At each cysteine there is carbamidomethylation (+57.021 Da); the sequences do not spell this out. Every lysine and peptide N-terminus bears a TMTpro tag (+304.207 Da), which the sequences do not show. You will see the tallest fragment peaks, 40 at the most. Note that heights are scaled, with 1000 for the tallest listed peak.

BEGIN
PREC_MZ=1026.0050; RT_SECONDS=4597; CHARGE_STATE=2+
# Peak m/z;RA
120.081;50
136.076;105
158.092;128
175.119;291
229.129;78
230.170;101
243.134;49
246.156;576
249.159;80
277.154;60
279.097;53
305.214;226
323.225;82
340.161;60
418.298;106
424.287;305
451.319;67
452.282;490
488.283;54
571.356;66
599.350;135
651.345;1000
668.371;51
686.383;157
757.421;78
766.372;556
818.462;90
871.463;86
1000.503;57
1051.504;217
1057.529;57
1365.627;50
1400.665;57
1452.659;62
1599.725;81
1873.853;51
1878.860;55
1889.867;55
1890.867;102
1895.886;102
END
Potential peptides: {"FFSANEGLDDYLEAR": "99%"}
Modifications: only the fixed ones
Calculated monoisotopic mass: 2049.9968 Da
Precursor mass error: -0.7 ppm
Share of listed intensity explained: 86%
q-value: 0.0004
Protein: Transmembrane protein 151A (Tmem151a, M0RAG0)
Protein positions: 468-482
Species: Rattus norvegicus
Precursor neutral mass: 2049.995 Da
Residues the ladder does not order: L8-D9, L12-E13
Matched peaks:
651.345: y5
246.156: y2
766.372: y6
452.282: b1
424.287: a1
175.119: y1
305.214: cleaved tag
1051.504: y9
686.383: b3
599.350: b2
158.092: y1-NH3
136.076: immonium Y
871.463: b5
1599.725: y14
249.159: internal YL-CO
229.129: y2-NH3
757.421: b4
571.356: a2
1452.659: y13
277.154: internal YL
1057.529: b7
1400.665: b10
1000.503: b6
488.283: y4
279.097: internal DY
668.371: b3-H2O
120.081: immonium F
1365.627: y12
243.134: internal LE

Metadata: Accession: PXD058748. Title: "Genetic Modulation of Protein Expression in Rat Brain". The sample was taken from Rattus norvegicus. Sample details: material: whole brain. The protein sample was treated with trypsin for digestion. Instrument: Orbitrap Fusion (fragmentation by HCD).